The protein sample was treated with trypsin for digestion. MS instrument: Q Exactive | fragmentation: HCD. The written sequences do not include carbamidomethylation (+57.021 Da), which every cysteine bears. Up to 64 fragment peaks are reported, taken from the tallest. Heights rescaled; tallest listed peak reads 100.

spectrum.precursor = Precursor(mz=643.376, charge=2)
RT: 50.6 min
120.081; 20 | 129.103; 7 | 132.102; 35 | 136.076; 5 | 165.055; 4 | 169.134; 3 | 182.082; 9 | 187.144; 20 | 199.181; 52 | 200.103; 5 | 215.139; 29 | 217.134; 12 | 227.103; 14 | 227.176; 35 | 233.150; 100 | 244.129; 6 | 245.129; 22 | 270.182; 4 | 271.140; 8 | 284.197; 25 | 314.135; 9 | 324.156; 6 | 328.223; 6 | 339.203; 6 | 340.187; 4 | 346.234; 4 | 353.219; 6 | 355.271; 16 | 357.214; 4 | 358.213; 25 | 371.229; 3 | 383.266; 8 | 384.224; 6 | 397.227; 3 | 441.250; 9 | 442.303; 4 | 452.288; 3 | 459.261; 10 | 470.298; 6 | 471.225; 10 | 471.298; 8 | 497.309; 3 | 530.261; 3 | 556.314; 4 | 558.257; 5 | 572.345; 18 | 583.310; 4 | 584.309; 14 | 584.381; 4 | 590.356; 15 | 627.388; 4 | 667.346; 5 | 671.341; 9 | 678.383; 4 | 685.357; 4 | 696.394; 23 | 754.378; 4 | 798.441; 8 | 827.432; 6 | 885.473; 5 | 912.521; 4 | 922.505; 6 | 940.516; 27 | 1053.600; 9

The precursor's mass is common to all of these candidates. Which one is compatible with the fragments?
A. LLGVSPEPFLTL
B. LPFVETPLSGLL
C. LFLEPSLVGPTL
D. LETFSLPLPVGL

A, which is LLGVSPEPFLTL.

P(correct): 99%
Interpreted peaks:
| m/z | ion |
|---|---|
| 120.08 | immonium F |
| 132.10 | y1 |
| 199.18 | a2 |
| 215.14 | y2-18 |
| 217.13 | int PF-28 |
| 227.10 | int PE |
| 227.18 | b2 |
| 233.15 | y2 |
| 244.13 | int GVS |
| 245.13 | int PF |
| 270.18 | int LGV |
| 284.20 | b3 |
| 314.14 | int SPE |
| 324.16 | int PEP |
| 328.22 | y3-18 |
| 346.23 | y3 |
| 355.27 | a4 |
| 357.21 | int LGVS |
| 358.21 | int PFL |
| 383.27 | b4 |
| 442.30 | a5 |
| 452.29 | b5-18 |
| 459.26 | int PFLT |
| 470.30 | b5 |
| 471.23 | int PEPF |
| 572.35 | y5-18 |
| 584.31 | int PEPFL |
| 590.36 | y5 |
| 678.38 | b7-18 |
| 685.36 | int PEPFLT |
| 696.39 | b7 |
| 798.44 | y7-18 |
| 885.47 | y8-18 |
| 912.52 | a9 |
| 922.51 | b9-18 |
| 940.52 | b9 |
| 1053.60 | b10 |